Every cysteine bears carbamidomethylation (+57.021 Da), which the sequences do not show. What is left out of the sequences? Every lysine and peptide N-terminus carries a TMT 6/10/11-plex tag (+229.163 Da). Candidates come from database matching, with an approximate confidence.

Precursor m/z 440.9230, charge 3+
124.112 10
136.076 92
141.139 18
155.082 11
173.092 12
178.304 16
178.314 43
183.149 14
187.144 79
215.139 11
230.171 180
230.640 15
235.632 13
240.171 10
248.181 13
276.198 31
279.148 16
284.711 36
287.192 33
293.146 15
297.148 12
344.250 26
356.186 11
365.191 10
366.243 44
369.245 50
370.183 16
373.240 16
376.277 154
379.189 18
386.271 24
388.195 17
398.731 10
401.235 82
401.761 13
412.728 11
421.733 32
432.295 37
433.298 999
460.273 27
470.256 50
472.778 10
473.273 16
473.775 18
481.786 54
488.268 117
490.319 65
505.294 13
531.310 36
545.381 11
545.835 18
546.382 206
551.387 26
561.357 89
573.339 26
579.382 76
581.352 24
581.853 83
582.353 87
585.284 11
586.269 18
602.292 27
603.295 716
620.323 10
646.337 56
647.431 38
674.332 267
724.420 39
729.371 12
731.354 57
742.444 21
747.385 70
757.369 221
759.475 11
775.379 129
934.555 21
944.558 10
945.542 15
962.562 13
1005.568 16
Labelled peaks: 155.082 = int AT-H2O; 173.092 = int AT; 187.144 = int TL-CO; 215.139 = int TL; 230.171 = intact tag; 287.192 = b(1); 373.240 = a(2); 376.277 = y(1); 401.235 = b(2); 433.298 = y(2); 460.273 = a(3); 470.256 = b(3)-H2O; 488.268 = b(3); 546.382 = y(3); 585.284 = b(4)-H2O; 586.269 = b(4)-NH3; 603.295 = b(4); 646.337 = a(5); 647.431 = y(4); 674.332 = b(5); 747.385 = a(6); 757.369 = b(6)-H2O; 775.379 = b(6)
ID: GNSDATLGK
Reliability: 0.99
Not ruled out: none
Modified residues: only the fixed ones; Theoretical neutral mass: 1319.7451 Da; Precursor mass error: +1.6 ppm; Backbone bonds with an ion: 8 of 8; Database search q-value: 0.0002; Taxon: Arabidopsis thaliana; Precursor neutral mass: 1319.747 Da
Looks chimeric with: RPIYANK/3 at m/z 440.61, with 490.319 = y(2); 561.357 = y(3); 724.420 = y(4); 759.475 = b(4); 934.555 = y(6); 944.558 = b(6)

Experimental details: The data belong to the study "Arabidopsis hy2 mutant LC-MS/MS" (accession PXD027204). The sample was prepared from Arabidopsis thaliana. The study asks how the phytochromobilin synthase gene HY2 takes part in the salt stress response of Arabidopsis. Seedlings of wild type (Col-4) and the hy2 mutant were treated with 200 mM NaCl or water (mock) for 5 h. Proteins were compared by TMT6-labelled quantitative proteomics with peptide pre-fractionation. Recorded for this sample: strain: Col-4; material: seedlings; genotype: wild type; medium: half-strength Murashige and Skoog, 1% sucrose, agar; fraction: 5. The protease here was trypsin. Which instrument and fragmentation? Orbitrap Fusion Lumos and HCD.